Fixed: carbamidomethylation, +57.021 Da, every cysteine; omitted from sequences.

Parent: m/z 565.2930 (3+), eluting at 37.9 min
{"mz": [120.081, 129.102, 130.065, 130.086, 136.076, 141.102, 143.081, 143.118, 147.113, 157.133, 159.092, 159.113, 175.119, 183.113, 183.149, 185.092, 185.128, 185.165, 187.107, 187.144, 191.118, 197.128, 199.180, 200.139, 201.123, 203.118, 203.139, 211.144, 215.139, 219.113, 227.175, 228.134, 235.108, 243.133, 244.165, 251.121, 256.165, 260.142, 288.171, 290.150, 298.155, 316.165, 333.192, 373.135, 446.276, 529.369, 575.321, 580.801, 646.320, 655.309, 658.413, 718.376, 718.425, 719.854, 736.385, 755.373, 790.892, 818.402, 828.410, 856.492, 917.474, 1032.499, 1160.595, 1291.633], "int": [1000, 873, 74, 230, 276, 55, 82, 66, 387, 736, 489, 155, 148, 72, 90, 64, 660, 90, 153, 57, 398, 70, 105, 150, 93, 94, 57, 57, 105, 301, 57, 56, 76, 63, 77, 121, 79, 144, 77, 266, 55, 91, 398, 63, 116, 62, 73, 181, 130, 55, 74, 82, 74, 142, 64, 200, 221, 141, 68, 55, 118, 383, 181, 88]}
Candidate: IAAFMKDVNEELWK
Match probability: 0.99
Elemental formula: C78H120N18O22S | Monoisotopic mass: 1692.8545 Da | Precursor error: +1.6 ppm | Backbone bonds with an ion: 12 of 13 | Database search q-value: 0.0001 | Protein match: Glutamate--ammonia ligase, catalytic domain protein (glnA, C7G5D7) | Protein positions: 250-263 | Species: Roseburia intestinalis | Measured neutral mass: 1692.857 Da | Order taken from the database: N9-E10
Fragment matches:
120.081 → imm F
129.102 → y1-H2O
130.086 → y1-NH3
143.081 → internal AA
147.113 → y1
157.133 → a2
159.092 → imm W
185.128 → b2
191.118 → internal AF-CO
215.139 → internal EL-CO
219.113 → internal AF
243.133 → internal EL
256.165 → b3
260.142 → internal MK
290.150 → internal AAF
316.165 → y2-NH3
333.192 → y2
373.135 → internal NEE
446.276 → y3
575.321 → y4
580.801 → y9 2+
646.320 → y10 2+
719.854 → y11 2+
755.373 → y12 2+
790.892 → y13 2+
818.402 → y6
917.474 → y7
1032.499 → y8
1160.595 → y9
1291.633 → y10

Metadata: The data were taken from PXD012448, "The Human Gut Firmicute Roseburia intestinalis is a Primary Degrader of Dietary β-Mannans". Derived from Roseburia intestinalis L1-82. Proteins were digested with trypsin. Instrument and fragmentation method: Q Exactive, HCD.